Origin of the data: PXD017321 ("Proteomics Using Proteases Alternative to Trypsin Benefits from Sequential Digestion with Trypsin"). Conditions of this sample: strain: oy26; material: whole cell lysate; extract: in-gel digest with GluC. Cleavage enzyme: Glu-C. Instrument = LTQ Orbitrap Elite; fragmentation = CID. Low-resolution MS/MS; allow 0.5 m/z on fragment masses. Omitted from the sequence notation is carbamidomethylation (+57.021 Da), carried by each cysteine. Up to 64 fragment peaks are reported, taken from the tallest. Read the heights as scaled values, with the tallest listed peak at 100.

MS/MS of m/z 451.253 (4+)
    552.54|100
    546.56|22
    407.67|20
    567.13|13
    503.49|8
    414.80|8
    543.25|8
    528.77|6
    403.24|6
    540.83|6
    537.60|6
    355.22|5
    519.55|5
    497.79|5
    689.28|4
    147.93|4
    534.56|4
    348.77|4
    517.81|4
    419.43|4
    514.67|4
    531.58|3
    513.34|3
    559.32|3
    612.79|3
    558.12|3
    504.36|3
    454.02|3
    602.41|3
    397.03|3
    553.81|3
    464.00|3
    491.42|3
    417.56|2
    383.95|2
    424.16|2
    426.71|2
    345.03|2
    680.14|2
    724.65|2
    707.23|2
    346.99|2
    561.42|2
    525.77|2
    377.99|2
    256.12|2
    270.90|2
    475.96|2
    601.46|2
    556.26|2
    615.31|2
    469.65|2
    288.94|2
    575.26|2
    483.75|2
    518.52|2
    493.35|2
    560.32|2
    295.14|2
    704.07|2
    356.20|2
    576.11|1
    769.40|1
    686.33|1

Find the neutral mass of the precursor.
Multiplying (m/z − 1.00728) by 4 gives a neutral mass of 1800.983 Da.

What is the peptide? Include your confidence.
1) RVVAGGRPLKDKETFE | almost certain

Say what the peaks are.
y1+ at 147.93, y9++ at 553.81, b2+ at 256.12, b3+ at 355.22, b14+++ at 503.49, b15+++ at 552.54, b15-H2O+++ at 546.56, b3+ 13C at 356.20

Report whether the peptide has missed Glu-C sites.
No cut occurred after E13, so the count is 1.

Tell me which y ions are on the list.
y1 and y9.